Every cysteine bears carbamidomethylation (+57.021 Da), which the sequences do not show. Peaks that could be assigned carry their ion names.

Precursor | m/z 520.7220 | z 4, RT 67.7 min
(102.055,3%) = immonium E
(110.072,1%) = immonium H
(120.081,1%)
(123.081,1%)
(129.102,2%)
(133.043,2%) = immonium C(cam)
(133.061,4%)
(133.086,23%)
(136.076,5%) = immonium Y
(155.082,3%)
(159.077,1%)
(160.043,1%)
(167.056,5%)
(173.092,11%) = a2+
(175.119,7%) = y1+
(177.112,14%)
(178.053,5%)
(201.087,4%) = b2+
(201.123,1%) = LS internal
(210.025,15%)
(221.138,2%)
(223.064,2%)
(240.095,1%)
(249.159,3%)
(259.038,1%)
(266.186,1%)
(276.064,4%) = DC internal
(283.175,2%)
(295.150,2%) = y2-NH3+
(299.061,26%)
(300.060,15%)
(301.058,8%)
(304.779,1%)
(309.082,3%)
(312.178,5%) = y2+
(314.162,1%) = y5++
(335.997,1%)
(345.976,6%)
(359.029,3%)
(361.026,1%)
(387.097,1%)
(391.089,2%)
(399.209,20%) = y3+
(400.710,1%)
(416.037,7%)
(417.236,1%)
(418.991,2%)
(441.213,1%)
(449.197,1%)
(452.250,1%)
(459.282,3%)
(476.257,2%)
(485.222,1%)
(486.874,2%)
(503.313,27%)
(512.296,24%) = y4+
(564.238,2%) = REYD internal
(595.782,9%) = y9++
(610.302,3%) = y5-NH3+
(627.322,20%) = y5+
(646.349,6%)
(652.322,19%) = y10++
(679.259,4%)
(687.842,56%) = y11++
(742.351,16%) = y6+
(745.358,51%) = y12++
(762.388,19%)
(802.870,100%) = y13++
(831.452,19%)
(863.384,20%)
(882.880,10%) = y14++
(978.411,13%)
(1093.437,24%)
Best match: AEDCDDAIREYDDLSHR, almost certain, 99%
Formula: C83H126N26O35S
Monoisotopic mass: 2078.8600 Da
Precursor error: -0.5 ppm
Matched intensity: 55%
Protein match: Mitochondrial proton/calcium exchanger protein (CHLRE_15g639150v5, A0A2K3CWS2)
Position in protein: 118-134
Taxon: Chlamydomonas reinhardtii
Precursor neutral mass: 2078.859 Da

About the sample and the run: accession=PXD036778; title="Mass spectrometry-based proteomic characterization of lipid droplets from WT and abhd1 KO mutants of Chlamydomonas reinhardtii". The sample was obtained from Chlamydomonas reinhardtii. Lipid droplets were isolated from nitrogen-starved Chlamydomonas reinhardtii wild type and two abhd1 insertional knockout mutants. Label-free proteomics compares the LD protein composition between the mutants and wild type, with three replicates each. Sample conditions: material: isolated lipid droplets; treatment: nitrogen starvation; genotype: abhd1-2 knockout. The digest was prepared with trypsin. What were the spectra measured on? Q Exactive HF.